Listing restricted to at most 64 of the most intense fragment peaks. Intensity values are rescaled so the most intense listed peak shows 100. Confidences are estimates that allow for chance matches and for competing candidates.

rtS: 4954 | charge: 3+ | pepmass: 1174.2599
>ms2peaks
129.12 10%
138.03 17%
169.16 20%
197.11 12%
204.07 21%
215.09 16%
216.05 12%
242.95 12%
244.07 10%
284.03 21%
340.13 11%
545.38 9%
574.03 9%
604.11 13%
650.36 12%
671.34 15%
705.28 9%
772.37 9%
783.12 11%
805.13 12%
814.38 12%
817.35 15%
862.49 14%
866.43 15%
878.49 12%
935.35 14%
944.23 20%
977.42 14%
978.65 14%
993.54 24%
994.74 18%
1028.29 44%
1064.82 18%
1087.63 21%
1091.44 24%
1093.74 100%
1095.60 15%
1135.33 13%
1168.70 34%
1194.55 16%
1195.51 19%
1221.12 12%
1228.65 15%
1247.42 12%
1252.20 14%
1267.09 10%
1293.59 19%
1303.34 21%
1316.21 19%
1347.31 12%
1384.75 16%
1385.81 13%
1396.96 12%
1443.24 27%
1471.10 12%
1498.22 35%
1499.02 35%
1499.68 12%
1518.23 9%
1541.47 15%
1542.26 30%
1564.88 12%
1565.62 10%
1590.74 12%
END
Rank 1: Q[+0.9840]LPVSPQNTVSVRCDEDKMVVTVQTDLYGIGK [98%]
Mods: deamidation on Q1 | Precursor error: -0.3 ppm | Observed mass: 3519.758 Da | Residues whose order the peaks leave open: Q1-L2, P6-V10, S11-C14, D15-D17, K18-M19, T22-Q24, T25-D26, L27-I30, G31-K32
Assignments: 1093.74 = y10+ or y30+++, 1028.29 = y28+++, 1498.22 = y27++, 1542.26 = y28++, 204.07 = y2+, 1293.59 = y12+, 1064.82 = b19++, 1194.55 = y11+, 215.09 = a2+, 866.43 = y8+, 1228.65 = y22++, 671.34 = y18+++, 977.42 = y9-NH3+, 935.35 = b17++, 242.95 = b2+, 650.36 = y6+, 340.13 = b3+, 129.12 = y1-H2O+

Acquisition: Sample from Xenopus laevis. Experimental condition: material: egg extract; extract: biotinylated H3.3 N-terminal tail peptide pull-down, streptavidin beads. Cleavage enzyme: trypsin. Note that the data were acquired on Orbitrap Fusion with HCD fragmentation. Low-resolution MS/MS; allow 0.5 m/z on fragment masses.